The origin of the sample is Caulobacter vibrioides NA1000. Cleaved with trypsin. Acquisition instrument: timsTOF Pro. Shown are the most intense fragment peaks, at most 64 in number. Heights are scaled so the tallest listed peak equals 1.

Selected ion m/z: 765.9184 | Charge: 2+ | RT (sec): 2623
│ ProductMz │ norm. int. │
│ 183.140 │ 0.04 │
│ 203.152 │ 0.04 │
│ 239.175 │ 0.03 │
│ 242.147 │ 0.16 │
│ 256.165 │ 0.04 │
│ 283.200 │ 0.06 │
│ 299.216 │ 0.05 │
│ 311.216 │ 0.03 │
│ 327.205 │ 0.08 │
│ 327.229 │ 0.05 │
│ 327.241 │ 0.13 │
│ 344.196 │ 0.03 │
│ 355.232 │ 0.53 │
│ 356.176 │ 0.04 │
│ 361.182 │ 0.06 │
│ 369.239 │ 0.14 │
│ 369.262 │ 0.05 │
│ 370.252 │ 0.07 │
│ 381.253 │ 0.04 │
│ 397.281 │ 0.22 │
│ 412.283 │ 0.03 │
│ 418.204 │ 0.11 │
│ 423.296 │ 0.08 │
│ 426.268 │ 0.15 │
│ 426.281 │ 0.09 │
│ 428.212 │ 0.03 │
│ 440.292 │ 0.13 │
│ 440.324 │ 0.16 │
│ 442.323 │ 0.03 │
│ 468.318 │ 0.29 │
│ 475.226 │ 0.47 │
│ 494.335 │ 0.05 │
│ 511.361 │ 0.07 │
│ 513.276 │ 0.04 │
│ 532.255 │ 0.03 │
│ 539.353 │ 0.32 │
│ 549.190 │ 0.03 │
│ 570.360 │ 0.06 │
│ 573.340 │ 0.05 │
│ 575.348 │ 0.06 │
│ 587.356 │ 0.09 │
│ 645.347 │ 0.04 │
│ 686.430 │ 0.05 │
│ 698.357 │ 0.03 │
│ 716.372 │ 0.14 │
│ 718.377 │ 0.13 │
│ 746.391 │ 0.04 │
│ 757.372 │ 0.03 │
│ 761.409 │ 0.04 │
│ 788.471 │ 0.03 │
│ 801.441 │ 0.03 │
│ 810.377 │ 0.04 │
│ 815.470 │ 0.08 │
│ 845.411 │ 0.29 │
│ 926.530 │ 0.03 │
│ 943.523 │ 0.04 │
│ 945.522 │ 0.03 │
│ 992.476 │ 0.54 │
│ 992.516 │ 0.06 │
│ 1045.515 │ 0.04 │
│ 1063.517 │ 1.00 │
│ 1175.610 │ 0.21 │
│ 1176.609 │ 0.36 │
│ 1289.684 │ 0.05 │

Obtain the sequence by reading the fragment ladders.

The 2+ precursor ion, m/z 765.9184, has neutral mass 1529.822 Da.

In the y series, reading runs from the C-terminus and begins at water plus a proton (19.018):
y? 361.182: +342.164 = a gap that fits R + W (order open)
y? 418.204: +57.022 = G
y? 475.226: +57.022 = G
y? 716.372: +241.146 = a gap that fits L/I + Q (order open)
y? 845.411: +129.039 = E
y? 992.476: +147.065 = F
y? 1063.517: +71.041 = A
y? 1176.609: +113.092 = L/I
y? 1289.684: +113.075 = L/I
Gap from the last y ion to MH+: 241.15 = a gap that fits L/I + Q (order open)

b series, read from the N-terminus, starting from a proton (1.007):
b? 242.147: +241.140 = a gap that fits L/I + Q (order open)
b? 355.232: +113.085 = L/I
b? 468.318: +113.086 = L/I
b? 539.353: +71.035 = A
b? 686.430: +147.077 = F
b? 815.470: +129.040 = E
b? 943.523: +128.053 = Q

b 943.523 plus y 475.226 differs from the neutral mass plus two protons by 113.09 = L/I

So far the sequence reads <241.140>LLAFEQLGG<342.164>, with masses in place of the unread parts. L is written for L/I.

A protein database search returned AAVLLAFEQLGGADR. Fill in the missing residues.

Gap 241.140 -> AAV (241.143)
Gap 342.164 -> ADR (342.165)
The whole peptide comes to 1529.820 Da, against 1529.822 measured.

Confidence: 99%
Annotated peaks: y3 +ADR at 361.182; y4 +G at 418.204; y5 +G at 475.226; y7 +QL at 716.372; y8 +E at 845.411; y9 +F at 992.476; y10 +A at 1063.517; y10++ at 532.255; y11 +L at 1176.609; y12 +L at 1289.684; y12++ at 645.347; b3 +AAV at 242.147; b4 +L at 355.232; b5 +L at 468.318; b6 +A at 539.353; b7 +F at 686.430; b8 +E at 815.470; b9 +Q at 943.523; y7-H2O at 698.357; y10-H2O at 1045.515; a4 at 327.241; a5 at 440.324; a6 at 511.361; internal AVLL at 397.281; internal EQLG at 428.212